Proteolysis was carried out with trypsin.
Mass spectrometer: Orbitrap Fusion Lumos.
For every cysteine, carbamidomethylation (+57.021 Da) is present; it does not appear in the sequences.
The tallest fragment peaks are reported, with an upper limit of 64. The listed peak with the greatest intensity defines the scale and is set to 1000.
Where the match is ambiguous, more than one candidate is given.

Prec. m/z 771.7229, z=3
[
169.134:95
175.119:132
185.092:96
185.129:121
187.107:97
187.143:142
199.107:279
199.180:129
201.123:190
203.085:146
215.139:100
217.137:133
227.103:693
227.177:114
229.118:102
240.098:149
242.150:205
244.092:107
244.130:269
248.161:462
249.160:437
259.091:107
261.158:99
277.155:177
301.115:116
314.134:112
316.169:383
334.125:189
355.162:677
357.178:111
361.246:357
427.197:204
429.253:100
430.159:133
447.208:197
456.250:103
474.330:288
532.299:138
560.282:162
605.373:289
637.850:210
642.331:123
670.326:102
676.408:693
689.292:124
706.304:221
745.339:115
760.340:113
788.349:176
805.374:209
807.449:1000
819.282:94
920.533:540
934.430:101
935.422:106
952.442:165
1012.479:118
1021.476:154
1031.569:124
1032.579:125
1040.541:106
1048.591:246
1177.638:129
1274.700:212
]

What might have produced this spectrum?
* YLGNEEVFSPEQIMAMLLTK 99%

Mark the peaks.
185.092 int(SP); 187.143 int(LT-28); 199.107 int(PE-28); 199.180 int(LL-28); 201.123 int(EV-28); 203.085 int(MA); 215.139 int(LT); 227.103 int(PE); 227.177 int(LL); 229.118 int(EV); 242.150 int(QI); 244.092 int(NE); 248.161 y2; 249.160 a2; 259.091 int(EE); 277.155 b2; 301.115 int(GNE); 314.134 int(SPE); 316.169 b3-18; 334.125 int(MAM); 355.162 int(PEQ); 361.246 y3; 429.253 int(AMLL); 430.159 int(GNEE); 447.208 int(IMAM); 474.330 y4; 605.373 y5; 637.850 y11(2+); 670.326 int(PEQIMA); 676.408 y6; 706.304 b6; 788.349 b7-17; 805.374 b7; 807.449 y7; 920.533 y8; 934.430 b8-18; 935.422 b8-17; 952.442 b8; 1031.569 y9-17; 1032.579 y9-17 M+1; 1048.591 y9; 1177.638 y10

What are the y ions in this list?
y2, y3, y4, y5, y6, y7, y8, y9, y10 and y11.

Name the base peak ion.
At m/z 807.449 the ion is y7, which denotes the last 7 residues (MAMLLTK), charge 1+.